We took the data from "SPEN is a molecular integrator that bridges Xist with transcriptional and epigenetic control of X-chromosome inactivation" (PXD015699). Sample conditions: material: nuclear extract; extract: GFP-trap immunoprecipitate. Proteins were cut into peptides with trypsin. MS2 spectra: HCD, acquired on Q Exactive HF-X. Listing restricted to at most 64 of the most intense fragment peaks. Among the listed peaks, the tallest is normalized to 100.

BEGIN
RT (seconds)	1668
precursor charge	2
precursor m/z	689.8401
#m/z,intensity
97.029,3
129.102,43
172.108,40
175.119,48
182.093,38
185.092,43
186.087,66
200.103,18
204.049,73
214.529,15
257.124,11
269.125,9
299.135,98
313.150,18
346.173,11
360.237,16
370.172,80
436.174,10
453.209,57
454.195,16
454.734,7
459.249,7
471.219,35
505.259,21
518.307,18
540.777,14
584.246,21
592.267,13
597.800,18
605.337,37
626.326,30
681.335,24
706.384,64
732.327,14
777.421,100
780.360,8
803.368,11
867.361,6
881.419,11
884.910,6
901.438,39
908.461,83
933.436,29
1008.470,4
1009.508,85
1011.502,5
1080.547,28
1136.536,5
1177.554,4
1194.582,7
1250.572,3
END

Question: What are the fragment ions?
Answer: {"y5": 518.31, "y6": 605.34, "y7": 706.38, "y8": 777.42, "y9": 908.46, "y9(2+)": 454.73, "y10": 1009.51, "y10(2+)": 505.26, "y11": 1080.55, "y11(2+)": 540.78, "y12": 1194.58, "y12(2+)": 597.80, "b2": 185.09, "b3": 299.14, "b4": 370.17, "b5": 471.22, "y1-H2O": 129.10, "y12-NH3": 1177.55, "b5-H2O": 453.21, "b5-NH3": 454.20, "b6-H2O": 584.25, "int(AN)": 186.09, "int(ANA)": 257.12}

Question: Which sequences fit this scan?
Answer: [Acetyl]-AANATMATSGSARK - 0.99

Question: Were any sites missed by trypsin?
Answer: The number of missed sites is 1: after R13.

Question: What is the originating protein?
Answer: Eukaryotic initiation factor 4A-III (Eif4a3, Q91VC3), residues 2 to 15.

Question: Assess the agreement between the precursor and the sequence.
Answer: Error -1.0 ppm vs. calculated m/z 689.8408.

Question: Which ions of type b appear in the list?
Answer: b2, b3, b4 and b5.